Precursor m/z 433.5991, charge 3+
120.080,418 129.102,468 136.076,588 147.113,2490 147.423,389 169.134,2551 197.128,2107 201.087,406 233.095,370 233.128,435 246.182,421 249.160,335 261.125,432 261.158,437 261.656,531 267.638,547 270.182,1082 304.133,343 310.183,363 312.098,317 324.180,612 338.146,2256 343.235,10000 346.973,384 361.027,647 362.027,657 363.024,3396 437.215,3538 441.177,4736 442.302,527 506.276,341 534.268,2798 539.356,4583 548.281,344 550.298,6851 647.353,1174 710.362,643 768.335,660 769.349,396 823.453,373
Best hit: AEHVIPLPVPVK [secure, 99%]
Formula: C62H103N15O15 | Calculated mass: 1297.7758 Da | Matched intensity: 65% | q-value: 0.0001 | Organism: Trichoplusia ni | Order not shown by the fragments: A1-E2
Marked peaks:
129.102: y1-H2O
147.113: y1
169.134: PV-CO internal
197.128: PV internal
201.087: b2
246.182: y2
270.182: y5^2
324.180: b6^2
338.146: b3
343.235: y3
437.215: b4
442.302: y4
539.356: y5
550.298: b5
647.353: b6

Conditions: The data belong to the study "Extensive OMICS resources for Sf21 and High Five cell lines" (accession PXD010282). Species listed for the study: Spodoptera frugiperda and Trichoplusia ni. Sample details: strain: High Five; material: cells; extract: tryptic peptides, high pH reversed-phase prefractionated; method: MaxQuant Andromeda peak list, HCD FTMS. The proteins had been digested by trypsin. Note that fragments of known charge are reported as if singly charged.